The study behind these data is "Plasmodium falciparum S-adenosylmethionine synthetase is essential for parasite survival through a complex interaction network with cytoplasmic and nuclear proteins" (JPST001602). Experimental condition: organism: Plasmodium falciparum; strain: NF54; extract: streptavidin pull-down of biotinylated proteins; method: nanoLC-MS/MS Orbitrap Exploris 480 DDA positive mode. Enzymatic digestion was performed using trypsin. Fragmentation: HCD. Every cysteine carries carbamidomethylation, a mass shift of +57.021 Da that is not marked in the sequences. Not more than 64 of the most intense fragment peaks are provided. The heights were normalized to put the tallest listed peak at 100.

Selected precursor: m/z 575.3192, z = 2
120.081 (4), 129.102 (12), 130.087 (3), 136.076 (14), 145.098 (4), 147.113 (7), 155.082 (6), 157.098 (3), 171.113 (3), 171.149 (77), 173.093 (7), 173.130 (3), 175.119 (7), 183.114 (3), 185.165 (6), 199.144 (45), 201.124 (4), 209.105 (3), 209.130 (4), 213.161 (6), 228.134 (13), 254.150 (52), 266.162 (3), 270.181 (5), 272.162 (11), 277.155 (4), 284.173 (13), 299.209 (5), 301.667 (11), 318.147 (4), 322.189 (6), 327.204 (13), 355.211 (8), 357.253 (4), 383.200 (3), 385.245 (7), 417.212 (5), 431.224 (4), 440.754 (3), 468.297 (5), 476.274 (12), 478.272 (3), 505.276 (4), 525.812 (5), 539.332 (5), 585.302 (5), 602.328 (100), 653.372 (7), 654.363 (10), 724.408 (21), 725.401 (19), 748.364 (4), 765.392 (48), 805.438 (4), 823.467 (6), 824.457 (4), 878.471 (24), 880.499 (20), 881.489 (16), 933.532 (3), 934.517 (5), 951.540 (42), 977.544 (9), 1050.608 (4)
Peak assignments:
- 175.119: y_1
- 505.276: y_5
- 602.328: y_6
- 301.667: y_6++
- 765.392: y_7
- 383.200: y_7++
- 878.471: y_8
- 977.544: y_9
- 173.093: b_2
- 272.162: b_3
- 385.245: b_4
- 417.212: y_4-NH3
- 585.302: y_6-NH3
- 748.364: y_7-NH3
- 431.224: y_8-NH3++
- 155.082: b_2-H2O
- 254.150: b_3-H2O
- 145.098: a_2
- 357.253: a_4
- 173.130: int TV-CO
- 183.114: int TV-H2O
- 185.165: int VL-CO
- 201.124: int TV
- 213.161: int VL
- 277.155: int LY
- 136.076: imm Y
Hits:
1. ATVLYPATTGR, probability 99%
Share of listed intensity explained: 45%; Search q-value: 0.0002; Order not shown by the fragments: A1-T2, A7-G10
Probable second peptide in the scan: VVAGVANALAHK, charge 2, m/z 575.34; its peaks: y_1 147.113, b_2 199.144, b_3 270.181, y_2 284.173, b_4 327.204, y_3 355.211, y_4 468.297, y_5 539.332, y_6 653.372, y_7 724.408, y_9 880.499, y_10 951.540, y_11 1050.608